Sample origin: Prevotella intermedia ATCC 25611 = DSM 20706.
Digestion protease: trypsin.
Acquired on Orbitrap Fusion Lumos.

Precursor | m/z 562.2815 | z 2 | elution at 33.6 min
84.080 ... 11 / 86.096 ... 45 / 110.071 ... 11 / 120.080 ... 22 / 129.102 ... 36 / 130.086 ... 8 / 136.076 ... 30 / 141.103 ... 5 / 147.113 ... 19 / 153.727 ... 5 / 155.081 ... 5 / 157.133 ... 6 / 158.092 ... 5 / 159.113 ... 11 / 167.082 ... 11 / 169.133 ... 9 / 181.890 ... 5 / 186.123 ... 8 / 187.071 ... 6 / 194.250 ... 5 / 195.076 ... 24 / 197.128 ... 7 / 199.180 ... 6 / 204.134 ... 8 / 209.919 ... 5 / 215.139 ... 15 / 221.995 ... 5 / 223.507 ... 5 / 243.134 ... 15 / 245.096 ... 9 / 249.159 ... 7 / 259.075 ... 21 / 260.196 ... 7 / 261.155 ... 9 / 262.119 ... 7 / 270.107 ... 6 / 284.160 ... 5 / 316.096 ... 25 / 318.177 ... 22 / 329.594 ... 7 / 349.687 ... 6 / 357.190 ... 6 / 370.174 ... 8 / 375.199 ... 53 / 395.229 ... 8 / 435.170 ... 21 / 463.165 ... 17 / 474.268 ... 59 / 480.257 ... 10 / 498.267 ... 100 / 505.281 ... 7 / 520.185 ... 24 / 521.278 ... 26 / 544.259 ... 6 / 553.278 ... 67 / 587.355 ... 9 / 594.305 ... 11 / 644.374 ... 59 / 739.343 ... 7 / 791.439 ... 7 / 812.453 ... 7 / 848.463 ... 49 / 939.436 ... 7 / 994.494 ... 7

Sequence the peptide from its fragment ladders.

For precursor m/z 562.2815 and charge 2+: neutral mass 1122.548 Da.

The y series is read from the C-terminus and starts from water plus a proton (19.018):
y1 147.113: +128.095 = K
y2 204.134: +57.021 = G
y3 261.155: +57.021 = G
y4 318.177: +57.022 = G
y5 375.199: +57.022 = G
y6 474.268: +99.069 = V
y7 587.355: +113.087 = L/I
y8 644.374: +57.019 = G
y9 791.439: +147.065 = F
y10 848.463: +57.024 = G
Gap from the last y ion to MH+: 275.09 = possibly M(+15.99) + Q (order not shown)

Partial sequence: <gap 275.09>GFGLVGGGGK. Mass does not tell L from I, so L stands for either.

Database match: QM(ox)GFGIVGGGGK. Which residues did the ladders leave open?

The gap of 275.09 is QM(ox), calculated 275.094.
Its calculated mass is 1122.549 Da, and the precursor gives 1122.548.

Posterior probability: 99%
What each peak is: Imm-K-NH3 84.080, Imm-L/I 86.096, Imm-F 120.080, y1-H2O 129.102, y1-NH3 130.086, y1 147.113, y2-H2O 186.123, y2 204.134, b2-NH3 259.075, y3 261.155, internal-GFG 262.119, b3-NH3 316.096, y4 318.177, y5 375.199, b4-NH3 463.165, y6 474.268, b5-NH3 520.185, precursor-H2O 2+ 553.278, y7 587.355, y8 644.374, y9 791.439, y10 848.463